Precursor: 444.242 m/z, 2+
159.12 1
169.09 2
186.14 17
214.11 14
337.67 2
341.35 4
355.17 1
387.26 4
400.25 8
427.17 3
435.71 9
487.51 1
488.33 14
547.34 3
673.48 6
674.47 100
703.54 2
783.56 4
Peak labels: imm W at 159.12; a2 at 186.14; b2 at 214.11; y5(2+) at 337.67; y3 at 341.35; y6(2+) at 387.26; b3 at 400.25; y4 at 488.33; b4 at 547.34; y5 at 674.47
Assignment: NVWFGVR[+10.0083] (almost certain)
Molecular formula: C36[13C]6H60N8[15N]4O9 | Monoisotopic mass: 886.4689 Da | Cleavages seen: 4 of 6 | Protein: Transketolase (tkt, P66962) | Precursor neutral mass: 886.469 Da

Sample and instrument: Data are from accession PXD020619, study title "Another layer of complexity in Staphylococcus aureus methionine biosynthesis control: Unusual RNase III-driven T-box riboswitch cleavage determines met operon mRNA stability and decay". The sample originates from Staphylococcus aureus subsp. aureus str. Newman. Conditions of this sample: strain: Newman; material: cells; medium: chemically defined medium without methionine; treatment: methionine addition after methionine deprivation; dose: 10 mM methionine. The protease here was trypsin. Fragment m/z values are accurate only to about 0.5.